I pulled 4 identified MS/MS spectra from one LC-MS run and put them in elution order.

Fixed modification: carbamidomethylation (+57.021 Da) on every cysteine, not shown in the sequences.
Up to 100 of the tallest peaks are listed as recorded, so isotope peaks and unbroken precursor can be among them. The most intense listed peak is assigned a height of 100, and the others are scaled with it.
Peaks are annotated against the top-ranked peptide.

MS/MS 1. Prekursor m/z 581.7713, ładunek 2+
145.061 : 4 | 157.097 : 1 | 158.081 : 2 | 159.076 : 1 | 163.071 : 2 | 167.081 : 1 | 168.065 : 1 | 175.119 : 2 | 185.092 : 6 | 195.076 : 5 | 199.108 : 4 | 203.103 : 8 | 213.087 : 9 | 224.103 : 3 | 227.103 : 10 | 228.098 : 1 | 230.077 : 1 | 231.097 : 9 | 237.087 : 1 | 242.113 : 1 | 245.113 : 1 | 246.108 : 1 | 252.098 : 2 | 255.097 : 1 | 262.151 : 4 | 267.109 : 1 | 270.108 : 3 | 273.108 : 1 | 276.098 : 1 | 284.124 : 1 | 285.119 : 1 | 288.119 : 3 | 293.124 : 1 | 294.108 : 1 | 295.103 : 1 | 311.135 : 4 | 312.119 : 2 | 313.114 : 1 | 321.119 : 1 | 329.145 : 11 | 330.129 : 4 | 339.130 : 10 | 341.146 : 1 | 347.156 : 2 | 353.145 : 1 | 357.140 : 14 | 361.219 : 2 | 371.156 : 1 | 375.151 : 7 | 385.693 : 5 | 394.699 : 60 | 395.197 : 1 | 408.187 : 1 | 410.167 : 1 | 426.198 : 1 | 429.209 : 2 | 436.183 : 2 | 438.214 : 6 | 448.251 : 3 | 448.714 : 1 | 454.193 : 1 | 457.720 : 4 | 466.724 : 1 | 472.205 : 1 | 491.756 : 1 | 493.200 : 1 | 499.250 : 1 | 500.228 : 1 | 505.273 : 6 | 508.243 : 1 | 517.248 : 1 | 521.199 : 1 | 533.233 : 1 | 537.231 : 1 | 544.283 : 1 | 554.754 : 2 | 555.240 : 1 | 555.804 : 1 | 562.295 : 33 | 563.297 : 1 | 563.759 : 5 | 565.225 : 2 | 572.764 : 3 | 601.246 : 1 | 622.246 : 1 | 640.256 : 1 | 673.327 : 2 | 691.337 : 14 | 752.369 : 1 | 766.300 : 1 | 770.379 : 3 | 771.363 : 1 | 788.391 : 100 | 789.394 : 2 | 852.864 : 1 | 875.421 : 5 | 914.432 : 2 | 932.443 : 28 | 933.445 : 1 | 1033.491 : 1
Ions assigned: 175.119 y1 +R | 262.151 y2 +S | 361.219 y3 +V | 448.251 y4 +S | 505.273 y5 +G | 562.295 y6 +G | 691.337 y7 +E | 788.391 y8 +P | 394.699 y8(2+) | 875.421 y9 +S | 438.214 y9(2+) | 932.443 y10 +G | 466.724 y10(2+) | 1033.491 y11 +T | 517.248 y11(2+) | 231.097 b2 +ET | 288.119 b3 +G | 375.151 b4 +S | 472.205 b5 +P | 601.246 b6 +E | 544.283 y6-18 | 673.327 y7-18 | 770.379 y8-18 | 771.363 y8-17 | 385.693 y8-18(2+) | 429.209 y9-18(2+) | 914.432 y10-18 | 457.720 y10-18(2+) | 508.243 y11-18(2+) | 213.087 b2-18 | 270.108 b3-18 | 357.140 b4-18 | 454.193 b5-18 | 640.256 b7-18 | 203.103 a2 | 347.156 a4 | 572.764 precursor-18(2+) | 145.061 internal GS | 157.097 internal SP-28 | 159.076 internal TG | 167.081 internal SP-18 | 185.092 internal SP | 199.108 internal PE-28 | 224.103 internal GSP-18 | 227.103 internal PE | 228.098 internal TGS-18 | 242.113 internal GSP | 246.108 internal TGS | 284.124 internal PEG | 341.146 internal PEGG | 371.156 internal GSPE | 395.197 y8(2+) M+1 | 563.297 y6 M+1 | 789.394 y8 M+1 | 933.445 y10 M+1
Proposed sequence: ETGSPEGGSVSR
Confidence in the match: firm, 99%
Alternative assignments: nothing close
Protein: AP2 domain transcription factor AP2XI-2 (AP2XI2, A0A125YJB8) | Location: 839-850 | Organism: Toxoplasma gondii

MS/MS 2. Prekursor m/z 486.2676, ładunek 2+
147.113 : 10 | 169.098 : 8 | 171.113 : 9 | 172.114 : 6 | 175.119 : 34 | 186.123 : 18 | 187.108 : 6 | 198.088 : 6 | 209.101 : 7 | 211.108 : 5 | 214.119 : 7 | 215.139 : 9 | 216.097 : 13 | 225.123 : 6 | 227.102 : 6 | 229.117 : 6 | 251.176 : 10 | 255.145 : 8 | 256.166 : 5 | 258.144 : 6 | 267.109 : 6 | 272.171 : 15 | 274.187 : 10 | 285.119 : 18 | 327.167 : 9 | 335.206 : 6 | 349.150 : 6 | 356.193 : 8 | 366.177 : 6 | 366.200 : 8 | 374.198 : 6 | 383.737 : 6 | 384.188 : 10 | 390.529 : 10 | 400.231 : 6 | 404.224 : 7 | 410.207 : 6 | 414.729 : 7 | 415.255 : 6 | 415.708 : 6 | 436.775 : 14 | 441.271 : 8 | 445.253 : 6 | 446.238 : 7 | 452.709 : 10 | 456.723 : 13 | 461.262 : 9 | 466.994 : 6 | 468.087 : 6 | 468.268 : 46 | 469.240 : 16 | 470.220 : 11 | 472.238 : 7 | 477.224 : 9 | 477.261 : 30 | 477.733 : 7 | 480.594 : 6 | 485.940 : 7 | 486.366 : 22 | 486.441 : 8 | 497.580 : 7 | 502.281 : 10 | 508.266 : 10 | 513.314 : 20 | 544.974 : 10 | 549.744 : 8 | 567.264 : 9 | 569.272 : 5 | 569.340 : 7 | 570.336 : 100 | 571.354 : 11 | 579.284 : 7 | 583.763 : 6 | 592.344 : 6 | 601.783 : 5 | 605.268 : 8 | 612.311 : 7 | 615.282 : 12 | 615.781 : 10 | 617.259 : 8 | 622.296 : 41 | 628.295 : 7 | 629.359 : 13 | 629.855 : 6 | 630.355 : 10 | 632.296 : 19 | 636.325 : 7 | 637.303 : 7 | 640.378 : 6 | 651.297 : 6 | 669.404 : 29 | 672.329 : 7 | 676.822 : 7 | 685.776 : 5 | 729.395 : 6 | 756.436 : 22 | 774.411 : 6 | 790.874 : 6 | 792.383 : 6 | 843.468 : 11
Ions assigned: 175.119 y1 +R | 272.171 y2 +P | 400.231 y3 +Q | 513.314 y4 +L | 570.336 y5 +G | 669.404 y6 +V | 335.206 y6(2+) | 756.436 y7 +S | 843.468 y8 +S | 216.097 b3 +GAS | 255.145 y2-17 | 198.088 b3-18 | 285.119 b4-18 | 384.188 b5-18 | 477.261 precursor-18(2+)
Proposed sequence: GASSVGLQPR
Confidence in the match: firm, 99%
Alternative assignments: nothing close
Protein: Tetratricopeptide repeat-containing protein (TGME49_262700, S8F4Q0) | Location: 1425-1434 | Organism: Toxoplasma gondii

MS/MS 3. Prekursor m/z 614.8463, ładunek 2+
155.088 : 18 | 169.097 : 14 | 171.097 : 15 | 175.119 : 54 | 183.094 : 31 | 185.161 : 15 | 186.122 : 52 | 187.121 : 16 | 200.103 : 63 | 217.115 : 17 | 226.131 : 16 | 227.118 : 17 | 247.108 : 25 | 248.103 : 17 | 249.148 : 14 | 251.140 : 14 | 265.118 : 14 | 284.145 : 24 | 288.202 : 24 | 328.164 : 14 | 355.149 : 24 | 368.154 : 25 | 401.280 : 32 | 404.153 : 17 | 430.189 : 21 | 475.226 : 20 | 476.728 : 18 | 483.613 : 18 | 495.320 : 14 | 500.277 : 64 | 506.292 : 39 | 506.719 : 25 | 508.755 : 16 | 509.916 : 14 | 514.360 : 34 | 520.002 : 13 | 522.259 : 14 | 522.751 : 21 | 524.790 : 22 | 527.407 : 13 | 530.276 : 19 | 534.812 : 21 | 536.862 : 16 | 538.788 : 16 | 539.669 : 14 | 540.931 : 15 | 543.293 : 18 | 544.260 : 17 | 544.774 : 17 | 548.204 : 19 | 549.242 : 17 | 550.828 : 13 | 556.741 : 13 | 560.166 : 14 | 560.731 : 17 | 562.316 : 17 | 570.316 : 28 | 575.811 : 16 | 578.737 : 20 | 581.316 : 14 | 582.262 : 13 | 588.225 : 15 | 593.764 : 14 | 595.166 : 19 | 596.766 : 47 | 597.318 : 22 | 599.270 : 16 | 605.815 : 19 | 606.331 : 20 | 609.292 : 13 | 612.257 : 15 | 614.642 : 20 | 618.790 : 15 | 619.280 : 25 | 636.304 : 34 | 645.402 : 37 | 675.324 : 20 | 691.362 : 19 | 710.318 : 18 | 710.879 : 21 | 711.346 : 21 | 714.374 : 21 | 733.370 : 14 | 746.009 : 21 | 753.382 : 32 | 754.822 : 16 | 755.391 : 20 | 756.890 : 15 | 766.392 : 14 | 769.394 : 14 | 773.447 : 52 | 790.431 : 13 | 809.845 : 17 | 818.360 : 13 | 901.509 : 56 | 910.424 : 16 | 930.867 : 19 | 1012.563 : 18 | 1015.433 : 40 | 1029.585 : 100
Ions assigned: 175.119 y1 +R | 288.202 y2 +L | 401.280 y3 +L | 645.402 y5 +ML | 1029.585 y8 +QQQ | 200.103 b2 +AQ | 328.164 b3 +Q | 1012.563 y8-17 | 606.331 precursor-17(2+)
Proposed sequence: AQQQQMLLLR
Confidence in the match: firm, 99%
Alternative assignments: nothing close
Protein: Uncharacterized protein (TGME49_217480, A0A125YJJ2) | Location: 1426-1435 | Organism: Toxoplasma gondii

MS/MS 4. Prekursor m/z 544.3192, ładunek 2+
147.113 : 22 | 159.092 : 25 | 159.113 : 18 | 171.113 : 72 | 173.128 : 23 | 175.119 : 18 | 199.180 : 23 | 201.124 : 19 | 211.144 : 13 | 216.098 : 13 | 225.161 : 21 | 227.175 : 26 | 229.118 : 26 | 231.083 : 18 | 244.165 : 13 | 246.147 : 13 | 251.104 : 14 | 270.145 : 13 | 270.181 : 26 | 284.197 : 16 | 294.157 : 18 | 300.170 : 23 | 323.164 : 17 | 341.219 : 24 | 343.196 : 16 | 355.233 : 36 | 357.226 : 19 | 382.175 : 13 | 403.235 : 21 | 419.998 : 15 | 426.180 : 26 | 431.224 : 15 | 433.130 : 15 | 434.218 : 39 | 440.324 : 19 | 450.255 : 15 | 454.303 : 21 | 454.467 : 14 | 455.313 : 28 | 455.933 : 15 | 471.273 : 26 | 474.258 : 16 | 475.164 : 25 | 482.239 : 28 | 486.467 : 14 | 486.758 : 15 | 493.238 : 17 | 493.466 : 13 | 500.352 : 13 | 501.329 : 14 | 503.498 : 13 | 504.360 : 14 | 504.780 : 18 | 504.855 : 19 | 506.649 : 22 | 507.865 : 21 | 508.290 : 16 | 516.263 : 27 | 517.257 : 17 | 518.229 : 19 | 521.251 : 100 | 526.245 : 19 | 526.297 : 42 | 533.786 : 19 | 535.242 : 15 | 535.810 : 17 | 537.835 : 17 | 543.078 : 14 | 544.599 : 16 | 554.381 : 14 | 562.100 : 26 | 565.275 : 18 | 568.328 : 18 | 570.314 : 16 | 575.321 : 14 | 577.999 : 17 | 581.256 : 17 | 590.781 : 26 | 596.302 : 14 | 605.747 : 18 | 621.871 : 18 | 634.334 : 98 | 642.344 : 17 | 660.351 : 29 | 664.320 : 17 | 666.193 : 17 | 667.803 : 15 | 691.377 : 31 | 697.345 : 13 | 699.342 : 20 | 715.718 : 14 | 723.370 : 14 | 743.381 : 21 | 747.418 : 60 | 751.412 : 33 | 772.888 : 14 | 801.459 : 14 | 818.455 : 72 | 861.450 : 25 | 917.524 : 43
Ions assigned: 175.119 y1 +R | 434.218 y4 +GMA | 521.251 y5 +S | 634.334 y6 +L | 747.418 y7 +L | 818.455 y8 +A | 917.524 y9 +V | 171.113 b2 +VA | 270.181 b3 +V | 341.219 b4 +A | 454.303 b5 +L | 535.810 precursor-17(2+) | 284.197 internal VAL | 355.233 internal AVAL
Proposed sequence: VAVALLSGMAR
Confidence in the match: firm, 99%
Alternative assignments: nothing close
Protein: Uncharacterized protein (TGME49_269290, S8GIN8) | Location: 3607-3617 | Organism: Toxoplasma gondii

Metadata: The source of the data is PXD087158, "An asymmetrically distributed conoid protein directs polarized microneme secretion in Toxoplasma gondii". Sample origin: Toxoplasma gondii ME49. Proximity-labelling proteomics in Toxoplasma gondii to map protein neighbourhoods of the inner conoid. CF5-TurboID samples were compared with cytosolic TurboID controls, and N- and C-terminal ICAT TurboID fusions were compared with matching controls, with two to three biological replicates each. Conditions of this sample: extract: streptavidin enrichment of biotinylated proteins, in-gel tryptic digest. The protease here was trypsin.